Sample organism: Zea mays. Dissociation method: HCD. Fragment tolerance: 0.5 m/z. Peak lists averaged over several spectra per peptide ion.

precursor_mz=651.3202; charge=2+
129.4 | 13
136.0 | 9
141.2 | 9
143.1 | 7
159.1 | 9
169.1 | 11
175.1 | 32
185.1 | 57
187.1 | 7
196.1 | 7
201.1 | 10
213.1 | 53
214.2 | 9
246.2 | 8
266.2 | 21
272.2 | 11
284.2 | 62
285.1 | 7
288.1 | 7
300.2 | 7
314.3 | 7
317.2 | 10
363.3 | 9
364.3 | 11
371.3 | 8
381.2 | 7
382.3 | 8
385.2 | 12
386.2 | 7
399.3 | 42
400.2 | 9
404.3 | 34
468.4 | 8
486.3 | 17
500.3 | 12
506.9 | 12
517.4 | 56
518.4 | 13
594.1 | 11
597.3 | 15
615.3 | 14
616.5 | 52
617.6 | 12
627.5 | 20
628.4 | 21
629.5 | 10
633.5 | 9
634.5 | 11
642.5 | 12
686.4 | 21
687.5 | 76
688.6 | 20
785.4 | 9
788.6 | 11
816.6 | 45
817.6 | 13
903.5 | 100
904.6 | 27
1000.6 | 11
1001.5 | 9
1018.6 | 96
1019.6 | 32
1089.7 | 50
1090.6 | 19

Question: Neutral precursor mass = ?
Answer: The m/z less the proton mass (1.00728), all multiplied by 2, is 1300.626 Da.

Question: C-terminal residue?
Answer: That is arginine (R).

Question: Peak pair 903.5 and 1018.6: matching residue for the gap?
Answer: Gap of 115.1 observed, consistent with residue mass 115.0 for aspartate (D).

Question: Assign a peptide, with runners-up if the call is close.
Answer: DPADSEAVLSAAR
Chance of being right: 99%
Runners-up: nothing close

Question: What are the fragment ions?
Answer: 175.1 is y1; 246.2 is y2; 317.2 is y3; 404.3 is y4; 517.4 is y5; 616.5 is y6; 687.5 is y7; 816.6 is y8; 903.5 is y9; 1018.6 is y10; 1089.7 is y11; 594.1 is y12^2; 213.1 is b2; 284.2 is b3; 399.3 is b4; 486.3 is b5; 615.3 is b6; 686.4 is b7; 785.4 is b8; 300.2 is y3-17; 1000.6 is y10-18; 196.1 is b2-17; 266.2 is b3-18; 381.2 is b4-18; 468.4 is b5-18; 597.3 is b6-18; 185.1 is a2; 371.3 is a4; 642.5 is p-18^2; 400.2 is b4 13C; 518.4 is y5 13C; 617.6 is y6 13C; 688.6 is y7 13C; 817.6 is y8 13C; 904.6 is y9 13C; 1001.5 is y10-18 13C; 1019.6 is y10 13C; 1090.6 is y11 13C

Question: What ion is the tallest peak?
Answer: m/z 903.5 is due to y9, that is, the last 9 residues (SEAVLSAAR), charge 1+.

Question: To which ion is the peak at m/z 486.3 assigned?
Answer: m/z 486.3 represents b5, namely the first 5 residues (DPADS), charge 1+.